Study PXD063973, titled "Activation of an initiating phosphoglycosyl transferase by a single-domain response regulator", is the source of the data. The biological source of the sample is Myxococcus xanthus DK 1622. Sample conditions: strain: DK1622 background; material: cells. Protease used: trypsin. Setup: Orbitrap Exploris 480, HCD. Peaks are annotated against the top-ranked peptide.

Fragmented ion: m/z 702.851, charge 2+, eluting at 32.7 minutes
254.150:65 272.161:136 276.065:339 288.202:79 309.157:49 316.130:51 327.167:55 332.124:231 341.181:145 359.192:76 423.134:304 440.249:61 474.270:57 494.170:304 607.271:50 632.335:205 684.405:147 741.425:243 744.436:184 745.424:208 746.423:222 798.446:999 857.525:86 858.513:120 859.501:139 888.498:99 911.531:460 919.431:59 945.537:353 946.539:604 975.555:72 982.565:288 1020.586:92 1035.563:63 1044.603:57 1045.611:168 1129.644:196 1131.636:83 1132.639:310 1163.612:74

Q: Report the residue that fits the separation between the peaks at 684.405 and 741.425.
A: Taking the difference yields 57.020, in agreement with glycine (G), residue mass 57.021.

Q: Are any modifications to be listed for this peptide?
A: Yes. To report: carbamidomethylation on C2.

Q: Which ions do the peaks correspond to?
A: 288.202 -> y2 +LR | 474.270 -> y4 +GE | 684.405 -> y6 +PL | 741.425 -> y7 +G | 798.446 -> y8 +G | 911.531 -> y9 +L | 982.565 -> y10 +A | 1129.644 -> y11 +F | 276.065 -> b2 +DC[Carbamidomethyl] | 423.134 -> b3 +F | 494.170 -> b4 +A

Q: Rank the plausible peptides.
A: DC[Carbamidomethyl]FALGGPLGELR
Confidence in the match: almost certain
Close rivals: none
Another precursor seems to contribute: TGLSVSLLSQIER (2+), giving 272.161 -> b3 | 359.192 -> b4 | 632.335 -> y5 | 745.424 -> y6 | 945.537 -> y8 | 1044.603 -> y9 | 1131.636 -> y10